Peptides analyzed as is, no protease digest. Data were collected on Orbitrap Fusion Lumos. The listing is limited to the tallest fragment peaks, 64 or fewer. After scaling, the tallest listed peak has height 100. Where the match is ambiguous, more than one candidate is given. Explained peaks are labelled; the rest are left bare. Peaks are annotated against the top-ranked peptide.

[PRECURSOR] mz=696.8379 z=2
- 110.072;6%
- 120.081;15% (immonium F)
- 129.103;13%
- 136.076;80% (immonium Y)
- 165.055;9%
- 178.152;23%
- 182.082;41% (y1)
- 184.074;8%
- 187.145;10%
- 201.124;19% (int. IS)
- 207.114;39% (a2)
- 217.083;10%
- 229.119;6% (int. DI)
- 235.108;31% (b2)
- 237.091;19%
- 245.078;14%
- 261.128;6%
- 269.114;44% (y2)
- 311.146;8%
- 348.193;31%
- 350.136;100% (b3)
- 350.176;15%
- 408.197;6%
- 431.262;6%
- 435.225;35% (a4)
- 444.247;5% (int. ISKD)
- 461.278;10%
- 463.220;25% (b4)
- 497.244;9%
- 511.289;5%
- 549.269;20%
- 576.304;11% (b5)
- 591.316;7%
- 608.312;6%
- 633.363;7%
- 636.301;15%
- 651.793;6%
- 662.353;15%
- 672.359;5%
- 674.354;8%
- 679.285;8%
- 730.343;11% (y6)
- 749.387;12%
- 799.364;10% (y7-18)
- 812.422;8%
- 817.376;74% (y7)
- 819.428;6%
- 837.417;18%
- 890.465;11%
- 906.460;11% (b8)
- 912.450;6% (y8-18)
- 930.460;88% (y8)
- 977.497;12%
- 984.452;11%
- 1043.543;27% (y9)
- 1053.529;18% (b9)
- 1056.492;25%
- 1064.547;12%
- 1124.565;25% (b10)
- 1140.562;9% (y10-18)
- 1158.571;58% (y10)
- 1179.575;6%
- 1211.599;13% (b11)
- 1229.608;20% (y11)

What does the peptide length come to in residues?
Residues: 12.

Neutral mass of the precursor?
1391.661 Da, i.e. (m/z − 1.00728) × 2.

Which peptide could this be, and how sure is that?
YADIISKDFASY (firm, 99%)

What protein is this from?
Protein unc-13 homolog A (UNC13A, Q9UPW8), residues 1232 to 1243.

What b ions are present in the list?
b2, b3, b4, b5, b8, b9, b10 and b11.